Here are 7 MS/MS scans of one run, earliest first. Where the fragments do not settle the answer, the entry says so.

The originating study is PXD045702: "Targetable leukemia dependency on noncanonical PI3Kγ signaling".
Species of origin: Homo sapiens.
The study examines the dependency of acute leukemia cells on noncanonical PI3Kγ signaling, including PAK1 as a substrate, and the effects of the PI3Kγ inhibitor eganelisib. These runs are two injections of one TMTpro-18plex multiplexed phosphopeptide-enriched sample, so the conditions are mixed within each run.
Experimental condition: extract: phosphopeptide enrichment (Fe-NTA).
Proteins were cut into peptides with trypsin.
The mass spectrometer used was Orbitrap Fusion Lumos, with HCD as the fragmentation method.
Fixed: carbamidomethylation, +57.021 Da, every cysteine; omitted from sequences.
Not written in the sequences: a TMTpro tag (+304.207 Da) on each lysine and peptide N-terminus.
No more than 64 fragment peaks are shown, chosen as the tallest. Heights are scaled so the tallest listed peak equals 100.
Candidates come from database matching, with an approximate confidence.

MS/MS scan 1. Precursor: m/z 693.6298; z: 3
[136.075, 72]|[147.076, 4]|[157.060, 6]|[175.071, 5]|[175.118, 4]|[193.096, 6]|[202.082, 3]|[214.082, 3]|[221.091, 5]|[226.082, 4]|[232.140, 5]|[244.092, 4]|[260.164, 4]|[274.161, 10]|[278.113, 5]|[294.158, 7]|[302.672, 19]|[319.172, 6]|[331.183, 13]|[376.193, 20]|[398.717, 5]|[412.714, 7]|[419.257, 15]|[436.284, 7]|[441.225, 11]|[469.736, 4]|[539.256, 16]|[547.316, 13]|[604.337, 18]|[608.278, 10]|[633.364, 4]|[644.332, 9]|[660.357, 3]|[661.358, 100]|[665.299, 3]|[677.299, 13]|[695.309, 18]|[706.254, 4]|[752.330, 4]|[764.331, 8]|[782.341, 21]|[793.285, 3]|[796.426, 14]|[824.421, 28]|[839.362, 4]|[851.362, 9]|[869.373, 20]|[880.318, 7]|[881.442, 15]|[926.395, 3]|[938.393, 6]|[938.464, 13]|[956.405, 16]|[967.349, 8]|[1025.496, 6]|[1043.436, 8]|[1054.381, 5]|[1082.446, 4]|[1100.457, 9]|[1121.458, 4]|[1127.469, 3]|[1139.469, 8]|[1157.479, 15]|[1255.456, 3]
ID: NQGGYGGSSSSSS(+79.97)YGSGR [98%]
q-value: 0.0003 | Measured neutral mass: 2077.868 Da
Labelled peaks: 136.075 is imm Y, 147.076 is int(SS-CO), 157.060 is int(SS-H2O), 175.071 is int(SS), 175.118 is y1, 193.096 is int(GY-CO), 202.082 is int(GGS), 221.091 is int(GY), 232.140 is y2, 278.113 is int(GGY), 319.172 is y3, 376.193 is y4, 419.257 is b1, 539.256 is y5, 547.316 is b2, 604.337 is b3, 608.278 is y6-H3PO4, 633.364 is a4, 644.332 is b4-NH3, 661.358 is b4, 695.309 is y7-H3PO4, 706.254 is y6, 782.341 is y8-H3PO4, 793.285 is y7, 796.426 is a5, 824.421 is b5, 869.373 is y9-H3PO4, 880.318 is y8, 881.442 is b6, 938.464 is b7, 956.405 is y10-H3PO4, 967.349 is y9, 1025.496 is b8, 1043.436 is y11-H3PO4, 1054.381 is y10, 1100.457 is y12-H3PO4, 1157.479 is y13-H3PO4, 1255.456 is y13

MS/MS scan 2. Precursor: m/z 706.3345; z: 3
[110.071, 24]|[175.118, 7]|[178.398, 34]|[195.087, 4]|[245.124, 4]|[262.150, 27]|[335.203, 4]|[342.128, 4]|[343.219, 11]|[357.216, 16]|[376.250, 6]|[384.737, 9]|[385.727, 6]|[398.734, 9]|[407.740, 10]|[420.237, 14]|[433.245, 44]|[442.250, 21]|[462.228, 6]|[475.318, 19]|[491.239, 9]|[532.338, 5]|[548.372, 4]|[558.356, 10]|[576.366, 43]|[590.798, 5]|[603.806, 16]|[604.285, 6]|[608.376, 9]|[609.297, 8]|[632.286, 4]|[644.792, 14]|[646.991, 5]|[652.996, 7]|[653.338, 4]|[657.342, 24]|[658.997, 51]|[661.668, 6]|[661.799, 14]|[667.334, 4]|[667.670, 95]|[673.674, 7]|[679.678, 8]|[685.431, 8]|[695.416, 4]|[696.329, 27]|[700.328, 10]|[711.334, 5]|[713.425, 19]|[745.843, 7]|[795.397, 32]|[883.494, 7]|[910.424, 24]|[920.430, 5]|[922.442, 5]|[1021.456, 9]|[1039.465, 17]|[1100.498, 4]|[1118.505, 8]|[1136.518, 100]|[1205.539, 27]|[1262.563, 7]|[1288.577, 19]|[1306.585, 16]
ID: AVTHTS(+79.97)PEDVSFAESR [98%]
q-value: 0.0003 | Measured neutral mass: 2115.982 Da
Labelled peaks: 110.071 is imm H, 175.118 is y1, 245.124 is y2-NH3, 262.150 is y2, 342.128 is int(PED), 357.216 is b4^2+, 376.250 is b1, 398.734 is b5-H2O^2+, 407.740 is b5^2+, 442.250 is b6-H3PO4^2+, 462.228 is y4, 475.318 is b2, 491.239 is b6^2+, 548.372 is a3, 558.356 is b3-H2O, 576.366 is b3, 604.285 is b8^2+, 609.297 is y5, 661.799 is b9^2+, 673.674 is precursor-H3PO4^3+, 685.431 is a4, 695.416 is b4-H2O, 696.329 is y6, 700.328 is precursor-H2O^3+, 711.334 is b10^2+, 713.425 is b4, 745.843 is b11-H2O^2+, 795.397 is y7, 883.494 is b6-H3PO4, 910.424 is y8, 1021.456 is y9-H2O, 1039.465 is y9, 1118.505 is y10-H2O, 1136.518 is y10, 1205.539 is y11-H3PO4, 1306.585 is y12-H3PO4

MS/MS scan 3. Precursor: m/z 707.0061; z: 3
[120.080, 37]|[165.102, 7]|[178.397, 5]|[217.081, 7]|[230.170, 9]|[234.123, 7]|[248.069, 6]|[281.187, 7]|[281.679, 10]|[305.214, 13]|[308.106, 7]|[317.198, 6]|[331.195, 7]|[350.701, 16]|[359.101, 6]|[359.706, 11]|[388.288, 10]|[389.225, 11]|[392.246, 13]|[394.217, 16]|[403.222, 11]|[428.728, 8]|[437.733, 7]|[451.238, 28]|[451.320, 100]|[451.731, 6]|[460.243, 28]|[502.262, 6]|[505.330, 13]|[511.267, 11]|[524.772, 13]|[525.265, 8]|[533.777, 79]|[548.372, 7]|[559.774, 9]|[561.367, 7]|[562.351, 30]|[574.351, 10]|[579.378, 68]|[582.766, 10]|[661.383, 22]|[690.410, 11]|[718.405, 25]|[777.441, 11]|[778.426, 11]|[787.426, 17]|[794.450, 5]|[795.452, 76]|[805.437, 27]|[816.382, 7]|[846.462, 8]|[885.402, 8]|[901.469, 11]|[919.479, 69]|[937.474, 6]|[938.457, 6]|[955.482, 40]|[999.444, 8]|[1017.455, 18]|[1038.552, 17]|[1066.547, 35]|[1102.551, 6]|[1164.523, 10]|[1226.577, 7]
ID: SLS(+79.97)SGSNFCSEQK [80%]; SLSS(+79.97)GSNFCSEQK [20%]
These differ only in where the modification sits.
Measured neutral mass: 2117.996 Da
Labelled peaks, taking the likeliest candidate: 120.080 is imm F, 217.081 is int(SE), 248.069 is int(CS), 281.679 is y2-NH3^2+, 305.214 is intact tag, 308.106 is int(FC), 389.225 is y4-H2O^2+, 392.246 is b1, 451.320 is y1, 505.330 is b2, 561.367 is y2-H2O, 562.351 is y2-NH3, 574.351 is b3-H3PO4, 579.378 is y2, 661.383 is b4-H3PO4, 690.410 is y3-H2O, 718.405 is b5-H3PO4, 777.441 is y4-H2O, 778.426 is y4-NH3, 795.452 is y4, 805.437 is b6-H3PO4, 816.382 is b5, 885.402 is b6-H2O, 919.479 is b7-H3PO4, 937.474 is y5-H2O, 938.457 is y5-NH3, 955.482 is y5, 999.444 is b7-H2O, 1017.455 is b7, 1066.547 is b8-H3PO4, 1102.551 is y6, 1164.523 is b8, 1226.577 is b9-H3PO4

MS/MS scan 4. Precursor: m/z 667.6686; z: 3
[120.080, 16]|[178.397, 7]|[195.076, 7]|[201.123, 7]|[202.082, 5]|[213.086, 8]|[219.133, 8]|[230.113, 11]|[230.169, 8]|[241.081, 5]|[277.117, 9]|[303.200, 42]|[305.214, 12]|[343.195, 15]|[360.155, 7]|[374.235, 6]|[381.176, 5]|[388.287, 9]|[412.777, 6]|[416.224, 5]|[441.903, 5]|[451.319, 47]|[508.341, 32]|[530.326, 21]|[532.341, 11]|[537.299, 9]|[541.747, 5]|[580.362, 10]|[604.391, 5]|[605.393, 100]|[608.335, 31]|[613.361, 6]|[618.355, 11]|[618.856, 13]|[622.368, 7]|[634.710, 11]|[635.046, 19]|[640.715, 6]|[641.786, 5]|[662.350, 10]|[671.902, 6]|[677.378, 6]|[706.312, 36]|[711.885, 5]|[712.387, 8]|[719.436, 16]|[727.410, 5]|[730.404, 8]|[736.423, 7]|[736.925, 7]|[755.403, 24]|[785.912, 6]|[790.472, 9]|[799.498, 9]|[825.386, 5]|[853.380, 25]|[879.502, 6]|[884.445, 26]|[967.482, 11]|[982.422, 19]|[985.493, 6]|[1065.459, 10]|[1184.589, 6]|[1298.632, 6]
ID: S(+79.97)YAFETQANPGK [99%]
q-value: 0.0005 | Measured neutral mass: 1999.984 Da
Labelled peaks: 120.080 is imm F, 230.113 is int(TQ), 277.117 is int(FE), 303.200 is y3^2+, 305.214 is intact tag, 451.319 is y1, 508.341 is y2, 537.299 is b2-H3PO4, 605.393 is y3, 608.335 is b3-H3PO4, 706.312 is b3, 719.436 is y4, 755.403 is b4-H3PO4, 790.472 is y5, 825.386 is a4, 853.380 is b4, 884.445 is b5-H3PO4, 982.422 is b5, 985.493 is b6-H3PO4, 1065.459 is b6-H2O, 1184.589 is b8-H3PO4, 1298.632 is b9-H3PO4

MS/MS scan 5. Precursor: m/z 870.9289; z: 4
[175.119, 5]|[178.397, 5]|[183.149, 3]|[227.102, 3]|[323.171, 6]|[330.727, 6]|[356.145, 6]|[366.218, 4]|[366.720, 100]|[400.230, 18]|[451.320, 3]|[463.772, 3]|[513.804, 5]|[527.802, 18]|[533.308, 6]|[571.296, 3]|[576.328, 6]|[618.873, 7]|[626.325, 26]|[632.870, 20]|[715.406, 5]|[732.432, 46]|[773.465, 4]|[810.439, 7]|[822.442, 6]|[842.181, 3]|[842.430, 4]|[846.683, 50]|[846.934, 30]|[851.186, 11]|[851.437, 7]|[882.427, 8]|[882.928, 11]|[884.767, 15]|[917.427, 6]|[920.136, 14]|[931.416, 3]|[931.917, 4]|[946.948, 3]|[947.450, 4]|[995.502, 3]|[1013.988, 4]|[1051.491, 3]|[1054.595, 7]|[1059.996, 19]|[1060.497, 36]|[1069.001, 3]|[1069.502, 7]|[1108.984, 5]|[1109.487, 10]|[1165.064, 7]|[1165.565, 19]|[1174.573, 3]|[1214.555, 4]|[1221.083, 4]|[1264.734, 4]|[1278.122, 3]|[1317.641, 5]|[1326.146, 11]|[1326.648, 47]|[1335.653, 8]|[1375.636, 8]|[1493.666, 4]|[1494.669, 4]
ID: RVGDPPQPLPEEPMEVQGAERAS(+79.97)PEPQR [90%]
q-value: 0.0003 | Measured neutral mass: 3479.686 Da
Labelled peaks: 175.119 is y1, 227.102 is int(PE), 323.171 is int(PPQ), 356.145 is int(PEE), 366.720 is b4^2+, 400.230 is y3, 463.772 is b6^2+, 527.802 is b7^2+, 533.308 is int(PPQPL), 576.328 is b8^2+, 626.325 is y5, 632.870 is b9^2+, 715.406 is b4-NH3, 732.432 is b4, 810.439 is b12^2+, 882.427 is y16-H3PO4^2+, 882.928 is y16-H3PO4^2+ isotope, 931.416 is y16^2+, 931.917 is y16^2+ isotope, 946.948 is y17-H3PO4^2+, 947.450 is y17-H3PO4^2+ isotope, 1054.595 is b7, 1059.996 is y19-H3PO4^2+, 1060.497 is y19-H3PO4^2+ isotope, 1108.984 is y19^2+, 1109.487 is y19^2+ isotope, 1165.064 is y21-H3PO4^2+, 1165.565 is y21-H3PO4^2+ isotope, 1264.734 is b9, 1326.146 is y24-H3PO4^2+

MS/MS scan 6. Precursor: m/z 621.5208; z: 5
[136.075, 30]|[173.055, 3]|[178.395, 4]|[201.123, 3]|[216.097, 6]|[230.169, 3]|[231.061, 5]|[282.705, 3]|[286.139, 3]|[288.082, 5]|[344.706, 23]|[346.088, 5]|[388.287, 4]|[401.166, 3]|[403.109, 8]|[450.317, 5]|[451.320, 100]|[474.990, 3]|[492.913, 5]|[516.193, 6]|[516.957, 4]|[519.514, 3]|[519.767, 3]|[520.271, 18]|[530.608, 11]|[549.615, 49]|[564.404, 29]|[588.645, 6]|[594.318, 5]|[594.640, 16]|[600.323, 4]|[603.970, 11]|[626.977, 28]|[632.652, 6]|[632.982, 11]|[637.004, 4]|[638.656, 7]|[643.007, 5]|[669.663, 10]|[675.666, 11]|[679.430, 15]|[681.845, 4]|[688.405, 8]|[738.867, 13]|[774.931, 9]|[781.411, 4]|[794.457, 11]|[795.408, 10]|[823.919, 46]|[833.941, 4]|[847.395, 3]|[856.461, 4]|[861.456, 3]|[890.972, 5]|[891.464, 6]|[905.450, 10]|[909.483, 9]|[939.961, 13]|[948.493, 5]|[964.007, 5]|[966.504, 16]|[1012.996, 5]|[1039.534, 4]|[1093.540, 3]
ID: RGTS(+79.97)PRPPEGGLGYSQLGDDDLK [95%]
Measured neutral mass: 3102.568 Da
Labelled peaks: 136.075 is imm Y, 173.055 is int(GD), 216.097 is int(SQ), 231.061 is int(DD), 282.705 is y2^2+, 286.139 is int(LGD), 288.082 is int(GDD), 344.706 is b4-H3PO4^2+, 346.088 is int(DDD), 401.166 is int(LGDD), 403.109 is int(GDDD), 451.320 is y1, 492.913 is b11^3+, 520.271 is b6^2+, 530.608 is b12^3+, 549.615 is b13^3+, 564.404 is y2, 603.970 is b14^3+, 632.982 is b15^3+, 675.666 is b16^3+, 679.430 is y3, 681.845 is b9^2+, 688.405 is b4-H3PO4, 738.867 is b11^2+, 774.931 is b13-H3PO4^2+, 794.457 is y4, 795.408 is b12^2+, 823.919 is b13^2+, 833.941 is y13-H2O^2+, 847.395 is b21^3+, 856.461 is b14-H3PO4^2+, 905.450 is b14^2+, 909.483 is y5, 939.961 is b15-H2O^2+, 948.493 is y6-H2O, 964.007 is b16-H3PO4^2+, 966.504 is y6, 1012.996 is b16^2+, 1039.534 is b6

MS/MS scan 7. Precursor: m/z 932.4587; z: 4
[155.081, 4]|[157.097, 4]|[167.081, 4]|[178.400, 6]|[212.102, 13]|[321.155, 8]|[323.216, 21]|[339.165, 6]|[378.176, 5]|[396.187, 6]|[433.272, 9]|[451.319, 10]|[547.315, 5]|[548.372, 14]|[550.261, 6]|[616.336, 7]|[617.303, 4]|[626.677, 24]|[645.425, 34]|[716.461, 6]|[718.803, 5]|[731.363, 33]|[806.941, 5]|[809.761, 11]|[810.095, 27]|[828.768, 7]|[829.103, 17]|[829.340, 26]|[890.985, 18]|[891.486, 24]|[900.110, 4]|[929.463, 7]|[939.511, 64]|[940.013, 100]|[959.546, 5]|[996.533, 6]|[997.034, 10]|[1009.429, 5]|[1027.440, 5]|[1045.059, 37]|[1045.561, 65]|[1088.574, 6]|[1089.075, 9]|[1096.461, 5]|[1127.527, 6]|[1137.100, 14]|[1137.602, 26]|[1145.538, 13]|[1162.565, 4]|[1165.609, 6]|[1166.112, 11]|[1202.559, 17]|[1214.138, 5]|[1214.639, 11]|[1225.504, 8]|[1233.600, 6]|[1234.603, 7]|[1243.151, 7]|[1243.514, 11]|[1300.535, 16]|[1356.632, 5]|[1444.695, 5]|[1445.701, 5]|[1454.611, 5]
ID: QNS(+79.97)DPTSEGPGPSPNPPAWVRPDNEAPPK [99%]
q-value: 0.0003 | Measured neutral mass: 3725.806 Da
Labelled peaks: 155.081 is int(GP), 212.102 is int(PN), 323.216 is y3^2+, 339.165 is int(PGPS), 396.187 is int(PSPN), 433.272 is b1, 451.319 is y1, 547.315 is b2, 548.372 is y2, 550.261 is int(PGPSPN), 616.336 is b3-H3PO4, 626.677 is y14^3+, 645.425 is y3, 716.461 is y4, 731.363 is b4-H3PO4, 806.941 is y11^2+, 809.761 is y20^3+, 810.095 is y20^3+ isotope, 828.768 is y21^3+, 829.103 is y21^3+ isotope, 829.340 is b4, 890.985 is y13^2+, 891.486 is y13^2+ isotope, 929.463 is b6-H3PO4, 939.511 is y14^2+, 940.013 is y14^2+ isotope, 959.546 is y6, 996.533 is y15^2+, 997.034 is y15^2+ isotope, 1009.429 is b6-H2O, 1027.440 is b6, 1045.059 is y16^2+, 1045.561 is y16^2+ isotope, 1088.574 is y17^2+, 1089.075 is y17^2+ isotope, 1096.461 is b7-H2O, 1137.100 is y18^2+, 1137.602 is y18^2+ isotope, 1145.538 is b8-H3PO4, 1165.609 is y19^2+, 1166.112 is y19^2+ isotope, 1202.559 is b9-H3PO4, 1214.138 is y20^2+, 1214.639 is y20^2+ isotope, 1225.504 is b8-H2O, 1243.514 is b8, 1300.535 is b9, 1356.632 is b11-H3PO4, 1454.611 is b11